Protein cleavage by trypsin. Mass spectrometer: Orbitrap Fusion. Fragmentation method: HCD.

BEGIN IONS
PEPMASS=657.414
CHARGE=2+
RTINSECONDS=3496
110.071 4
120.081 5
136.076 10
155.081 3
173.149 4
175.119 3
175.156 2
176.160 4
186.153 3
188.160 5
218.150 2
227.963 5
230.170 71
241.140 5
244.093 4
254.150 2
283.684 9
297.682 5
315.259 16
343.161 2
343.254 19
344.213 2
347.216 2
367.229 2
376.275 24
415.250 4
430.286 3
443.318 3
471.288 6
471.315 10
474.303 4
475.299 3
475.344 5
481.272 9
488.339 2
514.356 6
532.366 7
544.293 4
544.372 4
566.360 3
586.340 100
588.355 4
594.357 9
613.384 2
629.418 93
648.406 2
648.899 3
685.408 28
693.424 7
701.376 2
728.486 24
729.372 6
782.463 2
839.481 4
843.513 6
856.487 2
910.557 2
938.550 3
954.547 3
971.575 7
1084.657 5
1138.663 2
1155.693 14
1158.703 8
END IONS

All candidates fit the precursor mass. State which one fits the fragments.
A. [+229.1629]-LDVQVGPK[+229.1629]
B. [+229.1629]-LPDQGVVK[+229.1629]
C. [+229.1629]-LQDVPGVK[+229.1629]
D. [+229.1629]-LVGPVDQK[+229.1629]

Option C. Matched b and y ion counts: 6 for A, 6 for B, 14 for C and 4 for D.

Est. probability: 99%
Fragment assignments: {"y1 +K[+229.1629]": 376.275, "y2 +V": 475.344, "y3 +G": 532.366, "y4 +P": 629.418, "y5 +V": 728.486, "y6 +D": 843.513, "y7 +Q": 971.575, "b1 +[+229.1629]-L": 343.254, "b2 +Q": 471.315, "b3 +D": 586.340, "b4 +V": 685.408, "b5 +P": 782.463, "b6 +G": 839.481, "b7 +V": 938.550, "y3-H2O": 514.356, "y7-NH3": 954.547, "a1": 315.259, "a2": 443.318, "a7": 910.557, "p-H2O 2+": 648.406, "p-NH3 2+": 648.899, "int. PG": 155.081, "int. QD": 244.093, "int. VPG": 254.150, "int. QDV": 343.161, "cleaved tag": 230.170}